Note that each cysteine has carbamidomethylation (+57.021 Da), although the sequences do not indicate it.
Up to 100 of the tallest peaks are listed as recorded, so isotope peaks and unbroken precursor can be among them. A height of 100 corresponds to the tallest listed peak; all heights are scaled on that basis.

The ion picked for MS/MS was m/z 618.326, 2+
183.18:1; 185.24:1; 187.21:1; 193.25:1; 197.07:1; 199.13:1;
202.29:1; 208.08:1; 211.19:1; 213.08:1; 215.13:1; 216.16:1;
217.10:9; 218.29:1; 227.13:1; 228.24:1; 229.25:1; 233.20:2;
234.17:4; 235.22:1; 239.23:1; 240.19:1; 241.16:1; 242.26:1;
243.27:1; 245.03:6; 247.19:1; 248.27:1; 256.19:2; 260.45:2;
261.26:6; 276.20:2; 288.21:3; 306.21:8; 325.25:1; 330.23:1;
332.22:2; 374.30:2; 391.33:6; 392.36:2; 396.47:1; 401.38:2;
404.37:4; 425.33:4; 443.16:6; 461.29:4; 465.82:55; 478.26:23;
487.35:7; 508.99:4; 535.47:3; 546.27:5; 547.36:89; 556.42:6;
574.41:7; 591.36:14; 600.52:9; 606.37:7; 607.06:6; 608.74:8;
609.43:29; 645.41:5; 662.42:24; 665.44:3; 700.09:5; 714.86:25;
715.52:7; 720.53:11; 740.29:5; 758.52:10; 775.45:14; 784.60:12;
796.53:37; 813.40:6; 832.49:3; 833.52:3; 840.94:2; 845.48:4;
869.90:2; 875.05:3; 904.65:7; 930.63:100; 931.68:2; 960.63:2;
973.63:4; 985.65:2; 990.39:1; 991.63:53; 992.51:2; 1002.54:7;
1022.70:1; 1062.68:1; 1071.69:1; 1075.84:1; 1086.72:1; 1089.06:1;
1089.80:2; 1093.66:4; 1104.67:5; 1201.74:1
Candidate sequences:
  AAYPINAMGISK: 0.99
Modifications: none
Calculated monoisotopic mass: 1234.6380 Da
Share of listed intensity explained: 46%
Backbone bonds with an ion: 8 of 11
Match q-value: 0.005
From protein: UDP-glucose 4-epimerase (capE, A0A0H3K6B9)
Taxon: Staphylococcus aureus
Precursor neutral mass: 1234.637 Da
Residues whose order the peaks leave open: G9-I10, S11-K12
Annotation: 217.10: y2-NH3 | 234.17: y2 | 288.21: b3-H2O | 306.21: b3 | 404.37: y4 | 465.82: y9 2+ | 535.47: y5 | 547.36: y10 2+ | 606.37: y6 | 609.43: precursor-H2O 2+ | 720.53: y7 | 832.49: b8 | 833.52: y8 | 930.63: y9 | 931.68: y9 isotope | 1002.54: b10 | 1093.66: y10

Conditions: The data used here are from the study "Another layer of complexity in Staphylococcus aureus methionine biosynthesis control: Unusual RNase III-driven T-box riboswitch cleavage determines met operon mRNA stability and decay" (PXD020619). Source organism: Staphylococcus aureus subsp. aureus str. Newman. The sample: strain: Newman; material: cells; medium: chemically defined medium without methionine; treatment: methionine addition after methionine deprivation; dose: 10 mM methionine. Peptides were generated by digestion with trypsin. The fragment scans are low resolution (about ±0.5 m/z).